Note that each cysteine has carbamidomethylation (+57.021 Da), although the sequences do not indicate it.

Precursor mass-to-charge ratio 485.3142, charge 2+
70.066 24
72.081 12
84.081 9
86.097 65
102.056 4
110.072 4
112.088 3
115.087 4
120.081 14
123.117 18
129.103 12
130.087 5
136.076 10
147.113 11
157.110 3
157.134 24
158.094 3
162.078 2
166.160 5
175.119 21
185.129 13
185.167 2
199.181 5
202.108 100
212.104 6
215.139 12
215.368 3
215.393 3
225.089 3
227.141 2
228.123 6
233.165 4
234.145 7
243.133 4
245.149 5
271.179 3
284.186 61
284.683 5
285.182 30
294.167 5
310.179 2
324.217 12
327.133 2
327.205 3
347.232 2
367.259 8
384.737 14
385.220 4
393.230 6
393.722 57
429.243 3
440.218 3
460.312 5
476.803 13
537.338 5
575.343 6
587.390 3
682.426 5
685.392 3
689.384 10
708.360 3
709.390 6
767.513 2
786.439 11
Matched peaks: 175.119 y1, 385.220 b3, 682.426 b6, 157.110 y1-H2O, 158.094 y1-NH3, 271.179 y2-NH3, 476.803 prec-NH3++, 72.081 imm(V), 86.097 imm(L/I), 102.056 imm(E), 112.088 imm(R-NH3)
ID: RVELLAIR (90%)
Modified residues: none | Monoisotopic mass: 968.6131 Da | Bonds covered: 3 of 7 | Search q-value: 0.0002 | Protein match: N-acetyltransferase domain-containing protein (Esi_0133_0004, D7FJC5) | Location: 218-225 | Observed mass: 968.614 Da | Residues whose order the peaks leave open: R1-E3, L4-A6

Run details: Organism: Ectocarpus siliculosus. Protease used: trypsin. Spectra from Q Exactive HF-X, fragmentation method HCD.